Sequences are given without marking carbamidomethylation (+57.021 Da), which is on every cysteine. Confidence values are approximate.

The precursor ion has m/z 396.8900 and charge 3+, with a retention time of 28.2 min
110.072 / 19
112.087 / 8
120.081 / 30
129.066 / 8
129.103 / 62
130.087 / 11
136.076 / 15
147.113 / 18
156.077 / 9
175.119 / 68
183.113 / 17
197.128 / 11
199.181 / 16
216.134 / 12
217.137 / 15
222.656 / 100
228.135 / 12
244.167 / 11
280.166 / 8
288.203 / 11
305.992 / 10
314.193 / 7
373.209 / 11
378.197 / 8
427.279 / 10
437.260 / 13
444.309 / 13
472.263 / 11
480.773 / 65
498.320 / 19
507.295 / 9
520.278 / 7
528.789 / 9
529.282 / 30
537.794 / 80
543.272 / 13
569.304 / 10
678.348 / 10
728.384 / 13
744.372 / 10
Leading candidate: LNSKWDLRR with an M+1 precursor (prob. 0.90)
Chemical formula: C52H86N18O14
Calculated mass: 1186.6571 Da
Intensity explained: 59%
Species: Homo sapiens
Order not shown by the fragments: L7-R8
Assigned peaks:
ion	m/z
y3^2	222.656
y8^2	537.794
y1	175.119
y7^2	480.773
y8-NH3^2	529.282
y6^2	437.260
y5-NH3	728.384
y3	444.309
SK internal	216.134
b2	228.135
y7-NH3^2	472.263
y5^2	373.209
y3-NH3	427.279
b6	744.372
y8-H2O^2	528.789
y4^2	280.166
imm R-NH3	112.087
y2-NH3	314.193

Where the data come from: The sample comes from Homo sapiens. Cleavage enzyme: trypsin. The fragmentation method was HCD.